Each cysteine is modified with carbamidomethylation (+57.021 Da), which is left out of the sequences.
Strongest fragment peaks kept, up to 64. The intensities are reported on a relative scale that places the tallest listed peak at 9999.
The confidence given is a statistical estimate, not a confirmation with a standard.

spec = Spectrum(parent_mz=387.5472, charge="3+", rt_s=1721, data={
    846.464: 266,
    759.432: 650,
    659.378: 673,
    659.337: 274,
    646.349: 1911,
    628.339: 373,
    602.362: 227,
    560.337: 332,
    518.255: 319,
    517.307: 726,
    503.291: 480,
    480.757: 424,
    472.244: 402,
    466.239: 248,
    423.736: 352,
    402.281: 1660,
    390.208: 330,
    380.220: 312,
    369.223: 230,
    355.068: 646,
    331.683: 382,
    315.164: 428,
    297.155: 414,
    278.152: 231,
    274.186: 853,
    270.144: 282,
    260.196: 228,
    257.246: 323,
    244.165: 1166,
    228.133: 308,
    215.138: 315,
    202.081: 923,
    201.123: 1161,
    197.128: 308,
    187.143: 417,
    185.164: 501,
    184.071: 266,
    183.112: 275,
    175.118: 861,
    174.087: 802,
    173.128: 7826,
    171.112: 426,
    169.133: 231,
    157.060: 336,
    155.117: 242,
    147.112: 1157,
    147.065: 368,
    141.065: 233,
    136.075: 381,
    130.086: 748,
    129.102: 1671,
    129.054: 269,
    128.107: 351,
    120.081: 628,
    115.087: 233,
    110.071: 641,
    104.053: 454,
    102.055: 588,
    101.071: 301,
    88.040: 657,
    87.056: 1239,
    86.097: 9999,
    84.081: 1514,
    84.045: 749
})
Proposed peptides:
- SLNSIEDVRK - secure, 99%
Formula: C48H85N15O18; Calculated mass: 1159.6197 Da; Precursor mass error: +0.1 ppm; Share of listed intensity explained: 72%; Bond coverage: 7 of 9; From protein: inorganic diphosphatase (PPA2, A0A671X0U5); Residues: 227-236; Neutral mass: 1159.620 Da; Residues whose order the peaks leave open: S1-L2, V8-R9
Annotated peaks: 86.097: Imm-L/I, 173.128: a2, 646.349: y5, 129.102: y1-H2O, 402.281: y3, 84.081: Imm-K-NH3, 87.056: Imm-N, 201.123: b2, 147.112: y1, 202.081: internal NS, 174.087: internal NS-CO, 84.045: Imm-E-H2O, 130.086: y1-NH3, 517.307: y4, 88.040: Imm-D, 759.432: y6, 102.055: Imm-E, 315.164: b3, 480.757: y8 2+, 297.155: b3-H2O, 472.244: y8-NH3 2+, 628.339: y5-H2O, 423.736: y7 2+, 380.220: y6 2+, 228.133: internal LN, 183.112: b2-H2O, 184.071: internal NS-H2O, 846.464: y7

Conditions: In terms of species, the sample is from Sparus aurata. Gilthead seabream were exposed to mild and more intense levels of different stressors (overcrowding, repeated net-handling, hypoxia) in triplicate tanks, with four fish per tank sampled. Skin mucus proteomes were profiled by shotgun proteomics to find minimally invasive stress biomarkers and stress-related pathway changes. Recorded for this sample: material: skin mucus; treatment: hypoxia. The protease here was trypsin. Acquisition was done on Q Exactive.